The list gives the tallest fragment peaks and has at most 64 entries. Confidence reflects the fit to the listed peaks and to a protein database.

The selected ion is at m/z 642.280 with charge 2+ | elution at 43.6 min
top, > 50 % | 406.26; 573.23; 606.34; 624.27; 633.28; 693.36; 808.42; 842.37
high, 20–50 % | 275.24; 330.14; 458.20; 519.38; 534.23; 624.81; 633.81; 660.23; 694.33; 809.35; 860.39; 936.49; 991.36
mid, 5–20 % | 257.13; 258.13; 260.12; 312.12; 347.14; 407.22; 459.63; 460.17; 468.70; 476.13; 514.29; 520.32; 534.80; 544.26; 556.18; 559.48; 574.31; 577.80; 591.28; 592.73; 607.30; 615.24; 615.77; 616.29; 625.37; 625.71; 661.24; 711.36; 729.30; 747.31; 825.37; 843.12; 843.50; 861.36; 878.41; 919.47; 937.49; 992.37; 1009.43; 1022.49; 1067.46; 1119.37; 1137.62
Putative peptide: ESMQDSSLMQK, probability 99%
Mods: none; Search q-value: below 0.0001; Protein: Histidine kinase/HSP90-like ATPase domain-containing protein (AB1Y20_009262, A0AB34K0Z7); Measured neutral mass: 1282.545 Da; Order taken from the database: Q10-K11
Interpreted peaks: y7 (808.42), y3 (406.26), y6 (693.36), y5 (606.34), precursor-H2O++ (633.28), b5-H2O (573.23), b6-H2O (660.23), y2 (275.24), y9++ (534.23), y8 (936.49), b3-H2O (330.14), y4 (519.38), b4-H2O (458.20), y7 iso1 (809.35), b8-H2O (860.39), y6 iso1 (694.33), y5 iso1 (607.30), y2-NH3 (258.13), y6++ (347.14), y8++ (468.70), b5 (591.28), y9 (1067.46), y8 iso1 (937.49), y3 iso1 (407.22), b9 (1009.43), b5-H2O iso1 (574.31), b8 (878.41), y4 iso1 (520.32), y2-H2O (257.13), b7-H2O (747.31), b4 (476.13), b10 or y10-NH3 (1137.62), y10++ (577.80), y8-NH3 (919.47), b10-H2O (1119.37)

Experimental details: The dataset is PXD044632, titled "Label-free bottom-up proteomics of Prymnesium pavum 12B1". Sample source (organism): Prymnesium parvum. Peptides were produced with trypsin as the protease. Note that the data were acquired on Orbitrap Fusion with CID fragmentation. Low-resolution MS/MS; allow 0.5 m/z on fragment masses.